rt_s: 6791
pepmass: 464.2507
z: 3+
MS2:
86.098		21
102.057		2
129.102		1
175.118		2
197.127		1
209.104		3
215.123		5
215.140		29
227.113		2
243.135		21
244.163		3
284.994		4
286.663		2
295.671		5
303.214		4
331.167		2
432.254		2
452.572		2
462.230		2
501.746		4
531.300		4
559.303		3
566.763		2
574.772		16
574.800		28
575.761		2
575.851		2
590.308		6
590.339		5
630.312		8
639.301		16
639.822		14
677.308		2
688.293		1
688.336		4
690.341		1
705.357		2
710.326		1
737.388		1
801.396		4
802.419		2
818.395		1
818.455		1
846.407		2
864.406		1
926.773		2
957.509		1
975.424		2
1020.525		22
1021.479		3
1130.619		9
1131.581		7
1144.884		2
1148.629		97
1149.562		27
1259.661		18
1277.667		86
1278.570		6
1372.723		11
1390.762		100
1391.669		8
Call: IESSRLDGTERK
Reliability: 0.99
Not ruled out: -
PTMs: none
Formula: C56H99N19O22
Error: +6.5 ppm
Explained intensity: 58%
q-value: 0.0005
Measured neutral mass: 1389.730 Da
Assigned peaks: 1148.629 y10; 1277.667 y11; 215.140 a2; 574.800 y10++; 86.098 immonium L/I; 243.135 b2; 1259.661 y11-H2O; 639.301 y11++; 1130.619 y10-H2O; 630.312 y11-H2O++; 1131.581 y10-NH3; 295.671 y5++; 590.339 y5; 688.336 y6-NH3; 531.300 y9++; 303.214 y2; 801.396 b7; 705.357 y6; 286.663 y5-H2O++; 102.057 immonium E; 432.254 y3; 129.102 y1-H2O; 957.509 y8-NH3; 818.455 y7

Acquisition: Species sampled: Xenopus laevis. The enzyme used for digestion was trypsin.